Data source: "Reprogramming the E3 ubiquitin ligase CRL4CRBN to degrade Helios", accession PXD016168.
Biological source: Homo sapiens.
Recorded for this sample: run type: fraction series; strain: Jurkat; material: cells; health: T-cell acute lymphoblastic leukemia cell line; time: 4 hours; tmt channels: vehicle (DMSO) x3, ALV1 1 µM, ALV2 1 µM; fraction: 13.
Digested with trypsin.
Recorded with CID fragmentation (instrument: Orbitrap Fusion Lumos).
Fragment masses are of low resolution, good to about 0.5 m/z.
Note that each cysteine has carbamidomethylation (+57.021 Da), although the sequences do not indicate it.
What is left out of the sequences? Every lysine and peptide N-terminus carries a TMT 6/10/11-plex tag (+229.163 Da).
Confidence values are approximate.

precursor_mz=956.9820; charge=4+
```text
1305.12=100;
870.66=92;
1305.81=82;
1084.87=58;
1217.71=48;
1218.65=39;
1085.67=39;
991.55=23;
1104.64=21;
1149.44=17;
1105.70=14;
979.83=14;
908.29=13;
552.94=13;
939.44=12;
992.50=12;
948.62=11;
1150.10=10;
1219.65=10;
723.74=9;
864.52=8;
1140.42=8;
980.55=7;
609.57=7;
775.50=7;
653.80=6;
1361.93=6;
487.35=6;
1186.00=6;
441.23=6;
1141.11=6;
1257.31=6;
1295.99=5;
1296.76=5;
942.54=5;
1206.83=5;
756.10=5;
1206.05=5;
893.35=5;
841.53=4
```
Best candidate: ETGEESEIIPTLEPLPPHEVPGHQSVFMNEPR (90%)
PTMs: only the fixed ones
Formula: C166[13C]4H263N42[15N]O55S
Calculated monoisotopic mass: 3823.8930 Da
Explained intensity: 53%
Backbone bonds with an ion: 6 of 31
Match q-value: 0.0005
Protein: Cleavage and polyadenylation specificity factor subunit 2 (CPSF2, Q9P2I0)
Taxon: Homo sapiens
Assignments: y17^2 = 979.83, y19^2 = 1084.87, y19^3 = 723.74, y20^2 = 1149.44, y23^2 = 1305.12, y24^3 = 908.29, b7 = 991.55, b8 = 1104.64, b8^2 = 552.94, b9 = 1217.71, y20-H2O^2 = 1140.42, y23-H2O^3 or y23-NH3^3 = 864.52, b7 iso1 = 992.50, b8 iso1 = 1105.70, b9 iso1 = 1218.65